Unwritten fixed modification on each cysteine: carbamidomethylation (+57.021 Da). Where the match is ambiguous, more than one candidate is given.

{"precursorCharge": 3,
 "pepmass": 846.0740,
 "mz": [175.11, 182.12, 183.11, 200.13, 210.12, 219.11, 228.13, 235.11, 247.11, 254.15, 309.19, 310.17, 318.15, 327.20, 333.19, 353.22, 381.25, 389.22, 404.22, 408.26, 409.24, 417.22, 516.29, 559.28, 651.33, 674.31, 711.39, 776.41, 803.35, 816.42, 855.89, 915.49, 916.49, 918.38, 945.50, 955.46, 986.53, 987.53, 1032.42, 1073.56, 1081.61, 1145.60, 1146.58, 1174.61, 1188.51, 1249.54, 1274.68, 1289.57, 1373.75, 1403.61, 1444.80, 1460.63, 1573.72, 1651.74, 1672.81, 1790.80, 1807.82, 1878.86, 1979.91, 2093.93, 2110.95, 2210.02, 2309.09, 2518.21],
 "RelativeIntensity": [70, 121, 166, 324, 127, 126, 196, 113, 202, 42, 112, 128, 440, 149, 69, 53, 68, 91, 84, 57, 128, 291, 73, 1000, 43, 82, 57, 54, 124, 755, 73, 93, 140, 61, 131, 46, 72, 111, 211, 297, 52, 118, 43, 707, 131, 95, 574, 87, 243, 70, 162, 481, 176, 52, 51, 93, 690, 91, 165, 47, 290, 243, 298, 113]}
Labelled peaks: y3 +SAR = 333.19, y5 +PE = 559.28, y6 +D = 674.31, y7 +E = 803.35, y8 +D = 918.38, y9 +N = 1032.42, y11 +GV = 1188.51, y12 +T = 1289.57, y13 +N = 1403.61, y14 +G = 1460.63, y15 +I = 1573.72, y16^2+ +H = 855.89, y17 +P = 1807.82, y18 +A = 1878.86, y19 +T = 1979.91, y20 +M = 2110.95, y21 +V = 2210.02, y22 +V = 2309.09, b3 +QVV = 327.20, y17-NH3 = 1790.80, y20-NH3 = 2093.93, b3-H2O = 309.19, b3-NH3 = 310.17, b4-H2O = 408.26, b4-NH3 = 409.24, b7-H2O = 711.39, b9-H2O = 945.50
What it could be:
1) QVVVMTAPHIGNTGVNDEDPESAR (prob. 99%)
PTMs: none; Theoretical neutral mass: 2535.2024 Da; Cleavages seen: 18 of 23; Protein match: Carbamoyl phosphate synthase small chain (carA3, A0ABY3ZBT9); Location: 64-87

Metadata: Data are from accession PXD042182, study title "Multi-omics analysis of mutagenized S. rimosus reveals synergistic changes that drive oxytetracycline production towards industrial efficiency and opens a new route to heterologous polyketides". Sample: Streptomyces rimosus subsp. rimosus. Sample details: material: cells. Protease: trypsin. Mass spectrometer: Q Exactive HF. Fragments with a clear isotope pattern were recalculated as singly charged ions.